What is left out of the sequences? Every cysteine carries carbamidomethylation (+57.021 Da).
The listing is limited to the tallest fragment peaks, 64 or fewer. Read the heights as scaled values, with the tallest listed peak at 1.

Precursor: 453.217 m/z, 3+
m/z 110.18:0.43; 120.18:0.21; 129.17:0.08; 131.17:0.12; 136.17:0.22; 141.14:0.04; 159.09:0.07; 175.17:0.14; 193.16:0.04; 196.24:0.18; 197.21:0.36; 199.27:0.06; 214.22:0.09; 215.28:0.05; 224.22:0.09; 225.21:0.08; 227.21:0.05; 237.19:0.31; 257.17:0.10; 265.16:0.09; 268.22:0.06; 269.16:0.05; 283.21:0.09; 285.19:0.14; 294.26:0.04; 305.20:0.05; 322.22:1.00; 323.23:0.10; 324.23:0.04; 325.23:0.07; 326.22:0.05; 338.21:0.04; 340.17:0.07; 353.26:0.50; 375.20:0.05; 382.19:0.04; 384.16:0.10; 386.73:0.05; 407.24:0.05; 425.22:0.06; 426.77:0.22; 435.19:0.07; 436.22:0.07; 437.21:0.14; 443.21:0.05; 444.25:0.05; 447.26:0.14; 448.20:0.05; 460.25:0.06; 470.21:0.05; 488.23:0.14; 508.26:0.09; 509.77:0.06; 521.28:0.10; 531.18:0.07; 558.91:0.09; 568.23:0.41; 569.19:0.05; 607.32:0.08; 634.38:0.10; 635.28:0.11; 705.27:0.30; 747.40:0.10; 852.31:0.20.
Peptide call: QLTYFHMDFR [almost certain]
PTMs: none
Chemical formula: C63H88N16O16S
Explained intensity: 57%
Backbone bonds with an ion: 8 of 9
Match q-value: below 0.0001
Protein: Putative DNA-directed RNA polymerase beta subunit 1 (SPN3US_0023, G5DEB6)
Protein positions: 302-311
Species: Salmonella phage
Neutral mass: 1356.629 Da
Ion assignments:
m/z 110.18:0.43 imm. H; 120.18:0.21 imm. F; 129.17:0.08 ?; 131.17:0.12 ?; 136.17:0.22 imm. Y; 141.14:0.04 ?; 159.09:0.07 ?; 175.17:0.14 y1; 193.16:0.04 ?; 196.24:0.18 ?; 197.21:0.36 ?; 199.27:0.06 ?; 214.22:0.09 a2; 215.28:0.05 ?; 224.22:0.09 b2-H2O; 225.21:0.08 ?; 227.21:0.05 ?; 237.19:0.31 ?; 257.17:0.10 ?; 265.16:0.09 ?; 268.22:0.06 ?; 269.16:0.05 ?; 283.21:0.09 ?; 285.19:0.14 ?; 294.26:0.04 ?; 305.20:0.05 y2-NH3; 322.22:1.00 y2; 323.23:0.10 ?; 324.23:0.04 ?; 325.23:0.07 b3-H2O; 326.22:0.05 ?; 338.21:0.04 ?; 340.17:0.07 ?; 353.26:0.50 y5^2; 375.20:0.05 ?; 382.19:0.04 ?; 384.16:0.10 ?; 386.73:0.05 b6-H2O^2; 407.24:0.05 ?; 425.22:0.06 ?; 426.77:0.22 y6^2; 435.19:0.07 ?; 436.22:0.07 ?; 437.21:0.14 y3; 443.21:0.05 ?; 444.25:0.05 ?; 447.26:0.14 prec-H2O^3; 448.20:0.05 ?; 460.25:0.06 ?; 470.21:0.05 ?; 488.23:0.14 b4-H2O; 508.26:0.09 y7^2; 509.77:0.06 ?; 521.28:0.10 ?; 531.18:0.07 ?; 558.91:0.09 y8^2; 568.23:0.41 y4; 569.19:0.05 y4 iso1; 607.32:0.08 ?; 634.38:0.10 ?; 635.28:0.11 b5-H2O; 705.27:0.30 y5; 747.40:0.10 ?; 852.31:0.20 y6.

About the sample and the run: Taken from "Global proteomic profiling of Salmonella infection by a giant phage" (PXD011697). The biological material was derived from Salmonella phage SPN3US. The sample: material: cells; medium: M9CA medium with glucose. The proteins underwent trypsin digestion. Instrument of acquisition: Orbitrap Fusion Lumos. Fragment m/z values are accurate only to about 0.5.